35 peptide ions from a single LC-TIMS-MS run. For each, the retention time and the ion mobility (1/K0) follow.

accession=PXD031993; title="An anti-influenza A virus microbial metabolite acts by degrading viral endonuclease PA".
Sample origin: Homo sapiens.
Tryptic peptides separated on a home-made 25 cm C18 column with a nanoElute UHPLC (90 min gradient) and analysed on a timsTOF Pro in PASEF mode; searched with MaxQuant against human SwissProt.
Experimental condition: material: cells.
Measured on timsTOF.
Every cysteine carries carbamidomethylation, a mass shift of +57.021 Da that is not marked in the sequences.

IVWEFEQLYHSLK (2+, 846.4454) RT 72.9 min; 1/K0 = 1.174
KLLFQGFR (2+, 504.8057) RT 41.2 min; 1/K0 = 0.885
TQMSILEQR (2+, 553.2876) RT 31.1 min; 1/K0 = 0.878
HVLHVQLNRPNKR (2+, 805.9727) RT 8.1 min; 1/K0 = 1.097
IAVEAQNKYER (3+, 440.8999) RT 11.4 min; 1/K0 = 0.758
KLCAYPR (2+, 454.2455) RT 9.1 min; 1/K0 = 0.840
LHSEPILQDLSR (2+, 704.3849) RT 38.9 min; 1/K0 = 0.997
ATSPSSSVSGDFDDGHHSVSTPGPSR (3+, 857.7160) RT 21.2 min; 1/K0 = 0.984
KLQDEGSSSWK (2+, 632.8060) RT 10.4 min; 1/K0 = 0.944
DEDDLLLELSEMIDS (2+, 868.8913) RT 88.8 min; 1/K0 = 1.064
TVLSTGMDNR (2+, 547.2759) RT 19.5 min; 1/K0 = 0.890
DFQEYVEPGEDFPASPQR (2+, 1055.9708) RT 55.2 min; 1/K0 = 1.194
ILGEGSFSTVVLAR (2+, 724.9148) RT 61.4 min; 1/K0 = 1.004
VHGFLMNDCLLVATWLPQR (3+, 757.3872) RT 81.8 min; 1/K0 = 0.923
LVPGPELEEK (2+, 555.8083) RT 62.5 min; 1/K0 = 0.900
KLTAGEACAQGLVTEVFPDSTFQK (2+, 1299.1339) RT 63.4 min; 1/K0 = 1.341
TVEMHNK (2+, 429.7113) RT 5.5 min; 1/K0 = 0.785
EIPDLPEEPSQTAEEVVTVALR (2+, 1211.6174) RT 81.8 min; 1/K0 = 1.341
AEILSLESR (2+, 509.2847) RT 37.1 min; 1/K0 = 0.865
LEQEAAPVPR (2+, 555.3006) RT 17.5 min; 1/K0 = 0.879
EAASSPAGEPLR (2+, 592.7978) RT 14.5 min; 1/K0 = 0.902
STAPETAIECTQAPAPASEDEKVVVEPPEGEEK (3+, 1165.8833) RT 41.5 min; 1/K0 = 1.125
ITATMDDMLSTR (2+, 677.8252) RT 43.5 min; 1/K0 = 0.982
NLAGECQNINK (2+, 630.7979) RT 11.9 min; 1/K0 = 0.922
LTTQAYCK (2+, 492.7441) RT 10.0 min; 1/K0 = 0.830
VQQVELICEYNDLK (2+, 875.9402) RT 53.9 min; 1/K0 = 1.094
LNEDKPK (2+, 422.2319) RT 6.3 min; 1/K0 = 0.791
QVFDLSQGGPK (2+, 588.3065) RT 33.8 min; 1/K0 = 0.895
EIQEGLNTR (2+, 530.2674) RT 14.4 min; 1/K0 = 0.869
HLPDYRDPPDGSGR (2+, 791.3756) RT 14.0 min; 1/K0 = 1.035
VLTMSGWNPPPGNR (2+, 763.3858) RT 44.9 min; 1/K0 = 1.027
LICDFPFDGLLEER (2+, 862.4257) RT 82.8 min; 1/K0 = 1.103
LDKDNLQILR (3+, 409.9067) RT 33.6 min; 1/K0 = 0.782
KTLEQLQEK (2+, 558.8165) RT 9.8 min; 1/K0 = 0.927
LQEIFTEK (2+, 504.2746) RT 31.9 min; 1/K0 = 0.852